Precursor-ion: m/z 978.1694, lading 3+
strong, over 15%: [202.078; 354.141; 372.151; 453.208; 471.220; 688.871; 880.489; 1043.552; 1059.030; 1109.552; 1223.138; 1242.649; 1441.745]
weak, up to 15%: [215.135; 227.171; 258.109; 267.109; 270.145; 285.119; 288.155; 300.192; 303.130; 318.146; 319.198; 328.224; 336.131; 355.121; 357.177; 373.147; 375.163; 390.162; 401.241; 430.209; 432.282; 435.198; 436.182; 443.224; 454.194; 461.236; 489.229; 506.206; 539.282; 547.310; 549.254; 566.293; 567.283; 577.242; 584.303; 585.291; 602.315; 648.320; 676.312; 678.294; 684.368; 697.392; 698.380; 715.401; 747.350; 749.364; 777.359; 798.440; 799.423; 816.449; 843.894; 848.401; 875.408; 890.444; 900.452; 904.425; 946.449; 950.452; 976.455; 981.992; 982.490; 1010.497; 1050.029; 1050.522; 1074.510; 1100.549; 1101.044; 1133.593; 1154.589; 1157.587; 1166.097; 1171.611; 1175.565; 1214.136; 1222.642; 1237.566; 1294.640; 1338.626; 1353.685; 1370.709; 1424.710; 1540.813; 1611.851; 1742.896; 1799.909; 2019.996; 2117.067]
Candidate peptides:
  NSTSVIITPGYGMAVAQAQYPVHDITAK, very high
Modifications: none
Calculated monoisotopic mass: 2931.4800 Da
Intensity explained: 75%
Taxon: Photorhabdus laumondii
Measured neutral mass: 2931.486 Da
Stretches of unproven order: N1-T3, P21-V22, T26-K28
Interpreted peaks: {"319.198": "y3", "432.282": "y4", "547.310": "y5", "684.368": "y6", "880.489": "y8", "1043.552": "y9", "1171.611": "y10", "1242.649": "y11", "1370.709": "y12", "1441.745": "y13", "1540.813": "y14", "1611.851": "y15", "1742.896": "y16", "1799.909": "y17", "900.452": "y17^2", "981.992": "y18^2", "2019.996": "y19", "1010.497": "y19^2", "2117.067": "y20", "1059.030": "y20^2", "1109.552": "y21^2", "1166.097": "y22^2", "1222.642": "y23^2", "303.130": "b3", "390.162": "b4", "489.229": "b5", "602.315": "b6", "715.401": "b7", "816.449": "b8", "1133.593": "b11", "1154.589": "y10-NH3", "1353.685": "y12-NH3", "1424.710": "y13-NH3", "1050.029": "y20-H2O^2", "1050.522": "y20-NH3^2", "1100.549": "y21-H2O^2", "1101.044": "y21-NH3^2", "1157.587": "y22-NH3^2", "285.119": "b3-H2O", "372.151": "b4-H2O", "471.220": "b5-H2O", "584.303": "b6-H2O", "585.291": "b6-NH3", "697.392": "b7-H2O", "798.440": "b8-H2O", "799.423": "b8-NH3", "461.236": "a5", "215.135": "internal IT", "227.171": "internal II", "270.145": "internal TSV-H2O", "288.155": "internal TSV", "300.192": "internal SVI", "318.146": "internal PGY", "328.224": "internal IIT", "375.163": "internal PGYG", "401.241": "internal TSVI", "506.206": "internal PGYGM", "577.242": "internal PGYGMA", "982.490": "y18^2 iso1", "1223.138": "y23^2 iso1"}

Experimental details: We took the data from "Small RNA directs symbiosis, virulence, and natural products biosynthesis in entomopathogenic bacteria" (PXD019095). The analysed material came from Photorhabdus laumondii. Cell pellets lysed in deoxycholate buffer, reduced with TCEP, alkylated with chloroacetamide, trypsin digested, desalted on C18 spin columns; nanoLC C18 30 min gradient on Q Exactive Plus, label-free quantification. Digestion of the proteins employed trypsin.